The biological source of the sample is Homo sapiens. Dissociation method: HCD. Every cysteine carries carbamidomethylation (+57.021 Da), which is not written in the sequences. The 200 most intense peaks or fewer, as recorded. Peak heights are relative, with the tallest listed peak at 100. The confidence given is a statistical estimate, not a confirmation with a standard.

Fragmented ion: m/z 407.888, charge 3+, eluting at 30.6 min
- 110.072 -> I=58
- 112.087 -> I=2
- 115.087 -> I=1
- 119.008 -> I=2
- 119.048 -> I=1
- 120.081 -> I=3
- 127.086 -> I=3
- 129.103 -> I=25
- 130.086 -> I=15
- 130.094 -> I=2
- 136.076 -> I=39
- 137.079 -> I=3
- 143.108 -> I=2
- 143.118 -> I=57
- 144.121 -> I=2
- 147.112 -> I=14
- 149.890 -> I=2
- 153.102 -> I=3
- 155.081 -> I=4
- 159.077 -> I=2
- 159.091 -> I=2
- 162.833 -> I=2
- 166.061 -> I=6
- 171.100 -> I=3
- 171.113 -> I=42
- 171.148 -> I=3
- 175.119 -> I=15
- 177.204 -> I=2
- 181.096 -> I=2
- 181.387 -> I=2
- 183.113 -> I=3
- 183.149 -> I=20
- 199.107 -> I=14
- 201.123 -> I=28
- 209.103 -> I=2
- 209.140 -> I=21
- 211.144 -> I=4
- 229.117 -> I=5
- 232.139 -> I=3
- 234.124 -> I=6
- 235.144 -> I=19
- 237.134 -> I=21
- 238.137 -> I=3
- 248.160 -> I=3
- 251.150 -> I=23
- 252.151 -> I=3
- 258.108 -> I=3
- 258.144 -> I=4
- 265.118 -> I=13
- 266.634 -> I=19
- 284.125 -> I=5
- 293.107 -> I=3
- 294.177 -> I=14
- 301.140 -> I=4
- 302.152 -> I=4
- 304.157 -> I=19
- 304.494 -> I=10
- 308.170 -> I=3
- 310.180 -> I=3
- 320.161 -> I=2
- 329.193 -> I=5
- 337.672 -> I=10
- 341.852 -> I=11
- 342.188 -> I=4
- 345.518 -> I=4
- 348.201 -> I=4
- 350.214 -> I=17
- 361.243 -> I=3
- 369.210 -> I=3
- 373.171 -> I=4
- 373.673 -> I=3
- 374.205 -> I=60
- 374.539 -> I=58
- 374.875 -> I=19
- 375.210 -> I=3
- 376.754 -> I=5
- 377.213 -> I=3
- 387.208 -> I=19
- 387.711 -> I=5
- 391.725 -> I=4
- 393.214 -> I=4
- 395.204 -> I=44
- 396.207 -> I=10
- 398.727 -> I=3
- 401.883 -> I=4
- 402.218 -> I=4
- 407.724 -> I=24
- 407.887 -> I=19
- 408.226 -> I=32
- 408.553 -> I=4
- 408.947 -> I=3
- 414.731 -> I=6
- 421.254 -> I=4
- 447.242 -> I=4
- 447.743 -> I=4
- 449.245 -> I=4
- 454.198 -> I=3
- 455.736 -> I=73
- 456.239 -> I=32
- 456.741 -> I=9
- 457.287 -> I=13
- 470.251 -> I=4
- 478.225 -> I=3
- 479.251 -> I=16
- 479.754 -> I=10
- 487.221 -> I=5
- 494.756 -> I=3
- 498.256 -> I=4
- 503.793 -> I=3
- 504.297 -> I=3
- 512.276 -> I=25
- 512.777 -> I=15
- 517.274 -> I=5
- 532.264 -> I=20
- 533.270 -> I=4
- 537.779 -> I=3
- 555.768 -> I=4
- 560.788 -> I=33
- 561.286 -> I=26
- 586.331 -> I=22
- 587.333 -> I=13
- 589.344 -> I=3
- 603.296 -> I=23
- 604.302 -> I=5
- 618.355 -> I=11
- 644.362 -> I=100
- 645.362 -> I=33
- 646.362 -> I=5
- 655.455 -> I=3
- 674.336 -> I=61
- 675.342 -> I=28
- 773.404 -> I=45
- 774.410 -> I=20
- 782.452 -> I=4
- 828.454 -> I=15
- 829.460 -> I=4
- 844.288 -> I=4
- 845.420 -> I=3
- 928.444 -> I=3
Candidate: TPLHVAAHYGR
Reliability: almost certain
PTMs: none
Chemical formula: C55H84N18O14
Matched intensity: 57%
Cleavages seen: 10 of 10
From protein: Ankyrin repeat and SOCS box protein 7 (ASB7, Q9H672)
Protein positions: 119-129
Species: Homo sapiens
Observed mass: 1220.642 Da
Order not shown by the fragments: none
Explained peaks:
175.119,y1+ +R
232.139,y2+ +G
395.204,y3+ +Y
532.264,y4+ +H
266.634,y4++
603.296,y5+ +A
302.152,y5++
674.336,y6+ +A
337.672,y6++
773.404,y7+ +V
387.208,y7++
455.736,y8++ +H
304.157,y8+++
512.276,y9++ +L
341.852,y9+++
374.205,y10+++ +P
199.107,b2+ +TP
449.245,b4+ +LH
310.180,b6++ +VA
181.096,b2-H2O+
294.177,b3-H2O+
171.113,a2+
421.254,a4+
401.883,p-H2O+++
407.887,p+++
183.149,internal PL-CO
209.103,internal AH
209.140,internal HV-CO
211.144,internal PL
237.134,internal HV
251.150,internal LH
308.170,internal HVA
348.201,internal PLH
589.344,internal PLHVAA
110.072,immonium H
112.087,immonium R-NH3
136.076,immonium Y
137.079,immonium Y isotope
238.137,internal HV isotope
252.151,internal LH isotope
304.494,y8+++ isotope
342.188,y9+++ isotope
374.539,y10+++ isotope
374.875,y10+++ 2nd isotope
375.210,y10+++ 3rd isotope
387.711,y7++ isotope
396.207,y3+ isotope
402.218,p-H2O+++ isotope
456.239,y8++ isotope
456.741,y8++ 2nd isotope
512.777,y9++ isotope
533.270,y4+ isotope
604.302,y5+ isotope
675.342,y6+ isotope
774.410,y7+ isotope